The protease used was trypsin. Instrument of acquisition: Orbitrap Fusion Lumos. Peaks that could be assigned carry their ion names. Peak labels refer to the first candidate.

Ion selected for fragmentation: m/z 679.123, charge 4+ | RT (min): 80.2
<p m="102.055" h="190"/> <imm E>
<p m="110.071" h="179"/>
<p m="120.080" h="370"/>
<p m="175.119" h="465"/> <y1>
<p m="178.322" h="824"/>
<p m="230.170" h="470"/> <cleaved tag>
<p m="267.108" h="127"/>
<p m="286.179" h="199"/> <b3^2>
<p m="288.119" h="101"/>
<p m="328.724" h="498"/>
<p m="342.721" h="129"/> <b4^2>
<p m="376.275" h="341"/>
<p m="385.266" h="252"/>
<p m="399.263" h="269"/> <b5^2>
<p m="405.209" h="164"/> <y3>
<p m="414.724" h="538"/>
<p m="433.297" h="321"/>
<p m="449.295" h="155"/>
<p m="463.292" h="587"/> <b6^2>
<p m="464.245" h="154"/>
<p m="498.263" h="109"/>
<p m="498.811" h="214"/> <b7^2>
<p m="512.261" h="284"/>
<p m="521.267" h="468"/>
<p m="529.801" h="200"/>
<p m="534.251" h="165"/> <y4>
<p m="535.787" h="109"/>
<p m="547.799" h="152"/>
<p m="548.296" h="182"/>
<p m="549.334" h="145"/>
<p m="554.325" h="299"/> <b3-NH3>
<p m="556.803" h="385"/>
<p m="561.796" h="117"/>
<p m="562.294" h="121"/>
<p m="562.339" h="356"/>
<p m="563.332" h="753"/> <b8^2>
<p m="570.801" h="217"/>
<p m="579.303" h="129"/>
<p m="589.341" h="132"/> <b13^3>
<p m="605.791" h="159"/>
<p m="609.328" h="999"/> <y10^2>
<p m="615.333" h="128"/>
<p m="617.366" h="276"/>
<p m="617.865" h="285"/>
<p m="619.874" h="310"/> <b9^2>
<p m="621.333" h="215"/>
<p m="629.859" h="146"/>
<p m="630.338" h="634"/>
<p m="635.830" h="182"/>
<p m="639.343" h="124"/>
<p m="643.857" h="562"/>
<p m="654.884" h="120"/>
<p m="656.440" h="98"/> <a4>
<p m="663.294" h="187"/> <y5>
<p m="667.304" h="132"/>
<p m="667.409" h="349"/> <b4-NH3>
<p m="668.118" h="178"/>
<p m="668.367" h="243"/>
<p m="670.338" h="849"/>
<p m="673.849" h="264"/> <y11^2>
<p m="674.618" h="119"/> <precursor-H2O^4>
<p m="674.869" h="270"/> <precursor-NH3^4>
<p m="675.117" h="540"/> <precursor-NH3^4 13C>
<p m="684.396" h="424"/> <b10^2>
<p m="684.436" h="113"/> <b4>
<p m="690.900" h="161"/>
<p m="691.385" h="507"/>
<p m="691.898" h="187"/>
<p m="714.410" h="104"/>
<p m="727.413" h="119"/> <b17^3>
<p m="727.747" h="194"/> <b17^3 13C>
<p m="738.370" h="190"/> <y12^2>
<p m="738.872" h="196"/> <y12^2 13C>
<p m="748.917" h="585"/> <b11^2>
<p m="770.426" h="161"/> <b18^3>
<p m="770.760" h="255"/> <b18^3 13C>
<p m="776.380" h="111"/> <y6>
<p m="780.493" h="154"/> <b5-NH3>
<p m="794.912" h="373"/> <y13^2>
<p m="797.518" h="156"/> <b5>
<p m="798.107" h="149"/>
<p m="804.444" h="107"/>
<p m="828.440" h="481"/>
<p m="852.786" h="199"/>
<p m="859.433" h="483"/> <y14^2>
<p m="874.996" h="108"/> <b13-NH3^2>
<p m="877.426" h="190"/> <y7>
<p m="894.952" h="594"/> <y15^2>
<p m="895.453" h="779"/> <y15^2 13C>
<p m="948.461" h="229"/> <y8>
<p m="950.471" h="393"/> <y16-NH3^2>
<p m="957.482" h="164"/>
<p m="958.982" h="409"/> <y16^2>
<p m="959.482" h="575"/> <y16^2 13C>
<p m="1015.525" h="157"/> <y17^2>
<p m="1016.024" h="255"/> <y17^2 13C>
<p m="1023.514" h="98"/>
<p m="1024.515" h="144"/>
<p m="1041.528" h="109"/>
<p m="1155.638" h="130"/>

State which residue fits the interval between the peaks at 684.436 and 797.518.
A difference of 113.082 is observed; it matches leucine or isoleucine (L/I), residue mass 113.084.

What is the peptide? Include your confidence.
(+229.16)-RANLLQAEIEELRATLEQ(+0.98)TER (confidence 0.98)

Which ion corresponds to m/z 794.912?
The peak at m/z 794.912 is the ion y13^2, which here means the last 13 residues (IEELRATLEQTER), charge 2+.

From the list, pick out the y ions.
y1, y3, y4, y5, y6, y7, y8, y10, y11, y12, y13, y14, y15, y16 and y17.

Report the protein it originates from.
Myosin-2 (Myh2, G3UW82), residues 1684 to 1704 (not unique: other genes encoding it, 2).

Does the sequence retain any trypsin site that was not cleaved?
The peptide has 2, after R1 and R13.